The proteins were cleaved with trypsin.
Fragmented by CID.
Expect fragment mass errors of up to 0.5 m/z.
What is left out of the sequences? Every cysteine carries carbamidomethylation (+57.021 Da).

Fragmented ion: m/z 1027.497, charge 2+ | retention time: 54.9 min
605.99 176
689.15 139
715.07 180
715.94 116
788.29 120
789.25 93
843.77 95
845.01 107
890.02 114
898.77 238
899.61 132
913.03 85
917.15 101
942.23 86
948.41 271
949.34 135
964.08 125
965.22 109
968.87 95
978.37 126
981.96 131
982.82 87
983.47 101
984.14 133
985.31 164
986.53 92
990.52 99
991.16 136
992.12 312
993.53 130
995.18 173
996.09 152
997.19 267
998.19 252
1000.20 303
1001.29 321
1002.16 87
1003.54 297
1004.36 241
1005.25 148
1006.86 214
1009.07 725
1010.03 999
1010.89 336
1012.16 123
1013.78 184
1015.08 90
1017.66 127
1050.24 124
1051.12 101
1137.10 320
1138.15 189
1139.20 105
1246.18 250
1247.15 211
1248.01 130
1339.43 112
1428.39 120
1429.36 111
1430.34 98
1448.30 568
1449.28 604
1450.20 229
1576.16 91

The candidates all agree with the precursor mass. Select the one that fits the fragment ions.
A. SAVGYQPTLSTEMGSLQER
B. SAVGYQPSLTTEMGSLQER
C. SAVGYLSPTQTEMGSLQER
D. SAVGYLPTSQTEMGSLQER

A (SAVGYQPTLSTEMGSLQER). Matched fragment ions of the b and y series: 12 for A, 10 for B, 8 for C and 8 for D.

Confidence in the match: 99%
Annotation:
605.99  b6
689.15  y6
898.77  y16++
917.15  b9
948.41  y17++
1050.24  y9
1051.12  y9 isotope
1137.10  y10
1138.15  y10 isotope
1448.30  y13
1449.28  y13 isotope